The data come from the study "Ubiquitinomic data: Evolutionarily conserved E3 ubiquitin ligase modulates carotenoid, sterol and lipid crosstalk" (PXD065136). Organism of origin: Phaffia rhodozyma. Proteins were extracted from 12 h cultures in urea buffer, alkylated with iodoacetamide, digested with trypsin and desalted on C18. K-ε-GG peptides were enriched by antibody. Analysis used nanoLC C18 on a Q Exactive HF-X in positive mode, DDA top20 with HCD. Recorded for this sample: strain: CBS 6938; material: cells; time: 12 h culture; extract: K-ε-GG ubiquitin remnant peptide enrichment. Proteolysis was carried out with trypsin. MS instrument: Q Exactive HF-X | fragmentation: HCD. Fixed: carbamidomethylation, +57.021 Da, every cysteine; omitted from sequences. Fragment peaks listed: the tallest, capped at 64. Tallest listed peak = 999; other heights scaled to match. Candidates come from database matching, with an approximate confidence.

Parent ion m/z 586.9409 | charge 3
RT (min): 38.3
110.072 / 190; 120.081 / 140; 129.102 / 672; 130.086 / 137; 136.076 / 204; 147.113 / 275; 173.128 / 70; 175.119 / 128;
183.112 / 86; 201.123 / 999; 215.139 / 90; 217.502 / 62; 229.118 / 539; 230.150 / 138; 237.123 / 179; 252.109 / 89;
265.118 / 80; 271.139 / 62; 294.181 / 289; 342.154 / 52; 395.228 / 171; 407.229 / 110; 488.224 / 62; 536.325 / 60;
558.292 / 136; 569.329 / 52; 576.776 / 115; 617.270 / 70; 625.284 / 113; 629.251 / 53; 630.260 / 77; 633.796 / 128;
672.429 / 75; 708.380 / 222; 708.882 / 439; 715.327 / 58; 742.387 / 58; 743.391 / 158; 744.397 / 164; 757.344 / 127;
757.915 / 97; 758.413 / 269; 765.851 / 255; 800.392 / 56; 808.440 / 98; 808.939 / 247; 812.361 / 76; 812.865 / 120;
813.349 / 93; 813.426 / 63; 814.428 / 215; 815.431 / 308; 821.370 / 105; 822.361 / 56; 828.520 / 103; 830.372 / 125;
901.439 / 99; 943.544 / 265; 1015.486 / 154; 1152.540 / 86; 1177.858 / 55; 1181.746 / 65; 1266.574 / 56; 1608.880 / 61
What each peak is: 110.072 [imm(H)], 120.081 [imm(F)], 129.102 [y1-H2O], 130.086 [y1-NH3], 136.076 [imm(Y)], 147.113 [y1], 201.123 [a2], 229.118 [b2], 237.123 [internal TY-CO], 252.109 [internal NH], 265.118 [internal TY], 271.139 [y4-NH3^2], 294.181 [y2], 395.228 [y3], 558.292 [y4], 576.776 [y9^2], 625.284 [y10-NH3^2], 633.796 [y10^2], 715.327 [y11^2], 757.344 [y12-NH3^2], 765.851 [y12^2], 800.392 [y6], 821.370 [y13-H2O^2], 830.372 [y13^2], 901.439 [y7], 1015.486 [y8], 1152.540 [y9], 1266.574 [y10]
Peptide: VETYNHNTNQYTFK (very high)
Modifications: none
Chemical formula: C78H111N21O26
Calculated mass: 1757.8009 Da
Error: -0.0 ppm
Bonds covered: 12 of 13
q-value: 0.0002
Order taken from the database: N9-Q10